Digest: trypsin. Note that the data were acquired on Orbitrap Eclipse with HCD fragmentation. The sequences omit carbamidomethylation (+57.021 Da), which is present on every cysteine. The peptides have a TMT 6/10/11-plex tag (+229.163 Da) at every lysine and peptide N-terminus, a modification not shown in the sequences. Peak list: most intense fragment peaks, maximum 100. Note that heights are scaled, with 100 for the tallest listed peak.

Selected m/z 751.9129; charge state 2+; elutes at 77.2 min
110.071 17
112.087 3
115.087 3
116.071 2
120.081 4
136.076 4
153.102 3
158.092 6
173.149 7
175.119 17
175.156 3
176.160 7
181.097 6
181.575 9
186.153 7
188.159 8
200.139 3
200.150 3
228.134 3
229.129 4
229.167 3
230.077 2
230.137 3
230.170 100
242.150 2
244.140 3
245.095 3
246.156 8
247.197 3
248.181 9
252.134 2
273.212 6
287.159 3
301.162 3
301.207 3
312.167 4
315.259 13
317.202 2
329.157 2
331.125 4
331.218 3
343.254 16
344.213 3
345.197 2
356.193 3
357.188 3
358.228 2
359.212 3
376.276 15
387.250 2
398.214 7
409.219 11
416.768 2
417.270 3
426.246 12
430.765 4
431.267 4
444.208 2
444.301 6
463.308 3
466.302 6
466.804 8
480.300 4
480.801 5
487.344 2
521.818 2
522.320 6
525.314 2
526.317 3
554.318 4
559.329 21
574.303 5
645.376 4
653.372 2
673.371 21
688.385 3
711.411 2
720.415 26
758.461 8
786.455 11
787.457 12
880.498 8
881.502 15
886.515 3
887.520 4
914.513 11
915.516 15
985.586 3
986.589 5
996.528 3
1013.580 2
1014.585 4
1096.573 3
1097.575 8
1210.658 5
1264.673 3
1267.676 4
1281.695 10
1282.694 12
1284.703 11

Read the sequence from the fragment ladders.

Precursor (2+) at m/z 751.9129: neutral mass 1501.811 Da.

Starting from a proton (1.007), the b series reads from the N-terminus:
b1 343.254: +342.247 = L/I with the terminal +229.16
b2 444.301: +101.047 = T
b3 559.329: +115.028 = D
b4 673.371: +114.042 = N
b5 786.455: +113.084 = L/I
b6 914.513: +128.058 = Q
b7 1013.580: +99.067 = V
From the final b ion to the whole peptide (MH+ minus water): 471.23 = residues not identified by this step

The steps fix LTDNLQV[471.23 Da], where a mass stands for residues that they leave open. L = Leu or Ile.

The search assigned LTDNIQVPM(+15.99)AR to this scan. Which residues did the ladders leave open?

471.23 Da is PM(+15.99)AR, whose residues add up to 471.226.
Whole peptide: calculated 1501.813 Da, measured 1501.811.

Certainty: secure
Ions assigned: [(230.170, "whole tag"), (673.371, "b_4"), (559.329, "b_3"), (175.119, "y_1"), (343.254, "b_1"), (315.259, "a_1"), (426.246, "y_4-CH4SO"), (786.455, "b_5"), (914.513, "b_6"), (880.498, "y_8-CH4SO"), (758.461, "a_5"), (246.156, "y_2"), (158.092, "y_1-NH3"), (444.301, "b_2"), (645.376, "a_4"), (229.129, "y_2-NH3"), (886.515, "a_6"), (1096.573, "y_10-CH4SO"), (112.087, "Imm-R-NH3"), (985.586, "a_7"), (653.372, "y_6-CH4SO"), (525.314, "y_5-CH4SO"), (1013.580, "b_7")]